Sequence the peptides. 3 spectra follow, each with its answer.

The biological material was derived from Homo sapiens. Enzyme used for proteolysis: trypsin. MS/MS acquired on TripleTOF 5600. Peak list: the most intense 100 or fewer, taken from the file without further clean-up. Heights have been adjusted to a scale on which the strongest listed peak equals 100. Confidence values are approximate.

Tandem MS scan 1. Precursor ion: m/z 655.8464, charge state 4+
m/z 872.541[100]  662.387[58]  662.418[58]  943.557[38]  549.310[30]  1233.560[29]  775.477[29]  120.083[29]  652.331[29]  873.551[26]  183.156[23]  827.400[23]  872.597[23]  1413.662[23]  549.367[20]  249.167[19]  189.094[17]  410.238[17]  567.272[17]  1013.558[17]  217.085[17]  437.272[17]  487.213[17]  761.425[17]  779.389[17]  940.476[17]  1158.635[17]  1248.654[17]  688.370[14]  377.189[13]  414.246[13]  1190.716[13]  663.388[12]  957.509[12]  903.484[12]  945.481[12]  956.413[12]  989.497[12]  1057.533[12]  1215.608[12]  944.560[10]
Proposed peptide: DETGAIFIDRDPTVFAPILNFLR (90%)
Mods: none
Intensity explained: 44%
Bond coverage: 6 of 22
Fragment matches:
y4	549.310
y5	662.387
y6	775.477
y7	872.541
y8	943.557
b11	1233.560
b13-H2O	1413.662
a2	217.085
F immonium	120.083
y5 iso1	663.388
y7 iso1	873.551
y8 iso1	944.560

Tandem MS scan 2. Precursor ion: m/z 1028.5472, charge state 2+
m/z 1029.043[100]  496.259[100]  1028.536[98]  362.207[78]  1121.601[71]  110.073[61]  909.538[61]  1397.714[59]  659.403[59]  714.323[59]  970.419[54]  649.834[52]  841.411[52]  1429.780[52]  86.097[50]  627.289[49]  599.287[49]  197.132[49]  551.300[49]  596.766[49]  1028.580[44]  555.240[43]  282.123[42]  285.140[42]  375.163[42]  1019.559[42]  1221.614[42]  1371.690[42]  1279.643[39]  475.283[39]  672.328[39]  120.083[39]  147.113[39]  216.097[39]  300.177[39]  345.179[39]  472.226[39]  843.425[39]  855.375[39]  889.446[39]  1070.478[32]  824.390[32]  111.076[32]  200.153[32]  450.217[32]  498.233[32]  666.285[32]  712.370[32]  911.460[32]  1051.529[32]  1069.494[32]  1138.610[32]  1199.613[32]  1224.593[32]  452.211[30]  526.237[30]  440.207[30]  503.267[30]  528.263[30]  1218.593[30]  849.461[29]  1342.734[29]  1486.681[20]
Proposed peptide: TLGSHMSQQVSAAVALLSQK (90%)
Mods: none
Intensity explained: 30%
Bond coverage: 10 of 19
Fragment matches:
y1	147.113
y3	362.207
y4	475.283
y6	659.403
y14	1429.780
y16²⁺	849.461
b5	496.259
b6	627.289
b7	714.323
b9	970.419
b10	1069.494
y3-NH3	345.179
b2-H2O	197.132
precursor-H2O²⁺	1019.559
L/I immonium	86.097
H immonium	110.073

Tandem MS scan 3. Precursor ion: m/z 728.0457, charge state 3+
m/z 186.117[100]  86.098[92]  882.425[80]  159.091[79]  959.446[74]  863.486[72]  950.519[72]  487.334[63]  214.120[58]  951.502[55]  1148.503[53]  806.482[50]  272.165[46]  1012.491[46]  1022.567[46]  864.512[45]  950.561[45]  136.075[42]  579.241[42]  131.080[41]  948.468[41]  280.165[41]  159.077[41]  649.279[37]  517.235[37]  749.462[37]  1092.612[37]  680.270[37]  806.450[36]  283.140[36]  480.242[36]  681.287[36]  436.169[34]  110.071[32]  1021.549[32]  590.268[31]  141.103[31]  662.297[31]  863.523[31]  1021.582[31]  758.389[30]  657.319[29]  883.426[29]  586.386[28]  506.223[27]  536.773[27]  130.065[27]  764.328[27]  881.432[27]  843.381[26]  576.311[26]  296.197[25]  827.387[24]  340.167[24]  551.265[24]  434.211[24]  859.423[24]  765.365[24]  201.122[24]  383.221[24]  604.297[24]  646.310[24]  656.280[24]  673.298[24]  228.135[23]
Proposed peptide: NVSDYTPLSLAASGGYVNIIK (90%)
Mods: none
Intensity explained: 29%
Bond coverage: 10 of 20
Fragment matches:
y4	487.334
y5	586.386
y6	749.462
y7	806.482
y8	863.486
y9	950.519
y10	1021.582
y11	1092.612
b2	214.120
b5	579.241
b3-H2O	283.140
b9-H2O	959.446
L/I immonium	86.098
Y immonium	136.075